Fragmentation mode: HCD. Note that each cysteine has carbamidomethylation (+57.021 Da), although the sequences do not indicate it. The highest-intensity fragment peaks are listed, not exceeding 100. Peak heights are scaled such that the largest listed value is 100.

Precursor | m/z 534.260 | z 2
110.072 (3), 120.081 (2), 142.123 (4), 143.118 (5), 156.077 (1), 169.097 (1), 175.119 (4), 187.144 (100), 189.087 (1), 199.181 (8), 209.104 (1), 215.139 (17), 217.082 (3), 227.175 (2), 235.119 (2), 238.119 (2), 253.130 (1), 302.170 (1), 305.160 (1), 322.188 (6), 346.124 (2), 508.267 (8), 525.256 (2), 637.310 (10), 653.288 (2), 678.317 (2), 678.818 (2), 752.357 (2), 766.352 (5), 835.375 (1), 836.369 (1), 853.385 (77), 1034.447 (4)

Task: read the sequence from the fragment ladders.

Precursor at m/z 534.260 and 2+, hence neutral mass 1066.505 Da.

With water plus a proton (19.018) as the starting point, the y ladder from the C-terminus reads:
y1 175.119: +156.101 = R
y2 322.188: +147.069 = F
y3 508.267: +186.079 = W
y4 637.310: +129.043 = E
y5 766.352: +129.042 = a gap consistent with E
y6 853.385: +87.033 = S
MH+ - last y ion: 214.13 = a gap (could be L/I + T, in either order)

b ladder, starting at 1.007 for a proton, read from the N-terminus:
b2 215.139: +214.132 = a gap (could be L/I + T, in either order)
b3 302.170: +87.031 = S

Partial sequence: (214.132 Da)S(129.042 Da)EWFR.

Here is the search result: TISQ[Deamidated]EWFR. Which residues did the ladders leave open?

TI weighs 214.132, for the gap of 214.132.
Q[Deamidated] weighs 129.043, for the gap of 129.042.
Calculated mass 1066.508 Da; observed 1066.505 Da.

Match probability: 99%
Peak annotations: [(187.14, "a2"), (853.39, "y6"), (215.14, "b2"), (637.31, "y4"), (508.27, "y3"), (322.19, "y2"), (766.35, "y5"), (175.12, "y1"), (217.08, "int(SQ[Deamidated])"), (120.08, "Imm-F"), (346.12, "int(SQ[Deamidated]E)"), (525.26, "parent-H2O++"), (302.17, "b3"), (835.38, "y6-H2O"), (305.16, "y2-NH3"), (189.09, "int(SQ[Deamidated]-CO)")]